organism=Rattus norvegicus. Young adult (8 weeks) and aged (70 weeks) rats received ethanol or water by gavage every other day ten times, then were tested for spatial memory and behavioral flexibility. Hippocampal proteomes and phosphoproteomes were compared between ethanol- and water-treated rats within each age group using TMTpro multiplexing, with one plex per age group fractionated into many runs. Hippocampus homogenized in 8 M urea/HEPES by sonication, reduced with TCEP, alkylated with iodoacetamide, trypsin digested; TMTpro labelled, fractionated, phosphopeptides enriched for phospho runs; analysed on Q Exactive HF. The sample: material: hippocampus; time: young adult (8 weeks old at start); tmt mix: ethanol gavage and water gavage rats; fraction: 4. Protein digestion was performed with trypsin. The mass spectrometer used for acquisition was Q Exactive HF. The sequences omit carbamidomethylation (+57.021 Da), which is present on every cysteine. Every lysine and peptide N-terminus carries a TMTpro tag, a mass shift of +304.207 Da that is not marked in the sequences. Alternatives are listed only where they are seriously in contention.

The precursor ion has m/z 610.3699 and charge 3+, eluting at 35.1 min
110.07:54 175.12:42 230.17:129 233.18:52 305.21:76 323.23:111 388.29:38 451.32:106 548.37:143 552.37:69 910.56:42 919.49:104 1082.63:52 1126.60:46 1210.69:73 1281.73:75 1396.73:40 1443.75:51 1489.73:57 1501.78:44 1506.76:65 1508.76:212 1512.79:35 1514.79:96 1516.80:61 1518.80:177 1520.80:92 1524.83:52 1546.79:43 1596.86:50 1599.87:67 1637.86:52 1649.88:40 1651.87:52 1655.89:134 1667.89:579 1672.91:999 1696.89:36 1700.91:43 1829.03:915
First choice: KETN(deam)QAPK (confidence 0.70)
Neutral mass: 1828.088 Da
Explained peaks: tag ion 305.21, y1 451.32, y2 548.37, b4 1082.63, b5 1210.69, b6 1281.73